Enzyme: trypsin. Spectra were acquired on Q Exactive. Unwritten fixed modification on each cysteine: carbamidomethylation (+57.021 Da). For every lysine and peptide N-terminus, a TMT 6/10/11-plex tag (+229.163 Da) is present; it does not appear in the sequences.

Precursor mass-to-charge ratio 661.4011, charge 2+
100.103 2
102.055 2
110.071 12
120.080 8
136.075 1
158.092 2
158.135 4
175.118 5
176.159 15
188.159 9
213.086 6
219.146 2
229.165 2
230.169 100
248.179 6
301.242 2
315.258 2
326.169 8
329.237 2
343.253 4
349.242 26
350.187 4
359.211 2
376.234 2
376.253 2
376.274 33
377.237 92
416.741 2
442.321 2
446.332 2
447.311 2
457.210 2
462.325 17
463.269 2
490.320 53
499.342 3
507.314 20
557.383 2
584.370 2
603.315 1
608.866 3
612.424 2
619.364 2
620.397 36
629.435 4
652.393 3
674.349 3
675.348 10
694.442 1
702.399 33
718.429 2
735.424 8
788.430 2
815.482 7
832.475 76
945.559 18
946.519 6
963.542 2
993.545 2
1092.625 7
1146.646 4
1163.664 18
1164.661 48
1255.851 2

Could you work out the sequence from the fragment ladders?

Since the precursor at m/z 661.4011 has charge 2+, its neutral mass is 1320.788 Da.

y series from the C-terminal end, starting value H2O + H+ (19.018):
y1 376.274: +357.256 = K(+229.16)
y2 507.314: +131.040 = M
y3 620.397: +113.083 = L/I
y4 735.424: +115.027 = D
y5 832.475: +97.051 = P
y6 945.559: +113.084 = L/I
From the final y ion to the whole peptide (MH+): 376.24 = F with the terminal +229.16

In the b series, reading runs from the N-terminus and begins at a proton (1.007):
b1 377.237: +376.230 = F with the terminal +229.16
b2 490.320: +113.083 = L/I
b4 702.399: +212.079 = possibly D + P
b5 815.482: +113.083 = L/I
b6 946.519: +131.037 = M
What remains between the final b ion and the whole peptide (MH+, less water)? 357.27 = K(+229.16)

The matched peptide reads FLPDIMK and has a calculated mass of 1320.788 Da. The steps do not tell L from I, so the letters chosen there are not shown by the ladders.

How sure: confident
Assigned peaks: 230.17 is whole tag, 377.24 is b(1), 832.48 is y(5), 490.32 is b(2), 620.40 is y(3), 376.27 is y(1), 702.40 is b(4), 349.24 is a(1), 507.31 is y(2), 945.56 is y(6), 462.33 is a(2), 326.17 is LPD internal, 735.42 is y(4), 120.08 is Imm-F, 815.48 is b(5), 213.09 is PD internal, 946.52 is b(6), 652.39 is p-H2O(2+), 416.74 is y(5)(2+), 457.21 is PDIM internal, 359.21 is y(4)-H2O(2+)